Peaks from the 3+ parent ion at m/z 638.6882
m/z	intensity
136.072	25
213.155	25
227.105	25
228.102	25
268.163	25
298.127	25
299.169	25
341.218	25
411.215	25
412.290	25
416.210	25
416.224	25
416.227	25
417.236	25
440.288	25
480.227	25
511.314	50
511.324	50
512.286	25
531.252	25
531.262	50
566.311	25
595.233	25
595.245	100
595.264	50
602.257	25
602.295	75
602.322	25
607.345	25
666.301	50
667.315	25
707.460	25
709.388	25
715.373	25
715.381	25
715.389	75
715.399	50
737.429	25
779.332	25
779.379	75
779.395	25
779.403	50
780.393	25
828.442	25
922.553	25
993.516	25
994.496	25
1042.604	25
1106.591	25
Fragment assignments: 480.227 y4; 595.245 y5; 298.127 y5²⁺; 666.301 y6; 779.379 y7; 993.516 y9; 1106.591 y10; 341.218 b3; 440.288 b4; 511.324 b5; 737.429 b7; 416.227 y4-CH4SO; 531.252 y5-CH4SO; 602.295 y6-CH4SO; 715.373 y7-CH4SO
Possible identities:
1. VLQVAPEALTLLADSAM(+15.99)R | 0.99
Share of listed intensity explained: 37%
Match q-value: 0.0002
Taxon: Chlamydomonas reinhardtii
Stretches of unproven order: V1-Q3, P6-E7, T10-L11, S15-R18

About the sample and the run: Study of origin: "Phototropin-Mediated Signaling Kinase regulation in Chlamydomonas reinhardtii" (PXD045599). The sample was sourced from Chlamydomonas reinhardtii. Digestion was done with trypsin. Spectra from TripleTOF 5600.